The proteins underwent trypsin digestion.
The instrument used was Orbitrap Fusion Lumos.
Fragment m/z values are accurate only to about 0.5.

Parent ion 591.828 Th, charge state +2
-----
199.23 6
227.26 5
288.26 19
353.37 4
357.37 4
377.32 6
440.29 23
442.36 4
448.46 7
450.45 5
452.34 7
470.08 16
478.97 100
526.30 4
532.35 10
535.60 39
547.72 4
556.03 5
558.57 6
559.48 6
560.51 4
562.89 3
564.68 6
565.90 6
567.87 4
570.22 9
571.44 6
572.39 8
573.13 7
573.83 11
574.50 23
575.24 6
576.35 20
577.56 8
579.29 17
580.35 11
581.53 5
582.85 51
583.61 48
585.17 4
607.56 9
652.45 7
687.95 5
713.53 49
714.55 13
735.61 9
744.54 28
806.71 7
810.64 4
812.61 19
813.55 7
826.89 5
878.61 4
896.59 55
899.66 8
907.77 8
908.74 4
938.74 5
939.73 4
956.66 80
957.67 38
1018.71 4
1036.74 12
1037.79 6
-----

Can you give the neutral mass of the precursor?
1181.641 Da, which is the difference m/z − 1.00728 multiplied by 2.

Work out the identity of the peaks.
377.32: y3 | 448.46: y4 | 576.35: y5 | 713.53: y6 | 357.37: y6²⁺ | 812.61: y7 | 899.66: y8 | 450.45: y8²⁺ | 956.66: y9 | 478.97: y9²⁺ | 535.60: y10²⁺ | 227.26: b2 | 607.56: b6 | 735.61: b7 | 806.71: b8 | 907.77: b9 | 1036.74: b10 | 559.48: y5-NH3 | 470.08: y9-H2O²⁺ | 353.37: b4-H2O | 1018.71: b10-H2O | 582.85: p-H2O²⁺ | 714.55: y6 13C | 813.55: y7 13C | 908.74: b9 13C | 957.67: y9 13C | 1037.79: b10 13C

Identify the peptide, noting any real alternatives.
LLGSVHQATEK - 0.99

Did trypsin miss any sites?
No.

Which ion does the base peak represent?
Ion y9²⁺ is the peak at m/z 478.97: the last 9 residues (GSVHQATEK), charge 2+.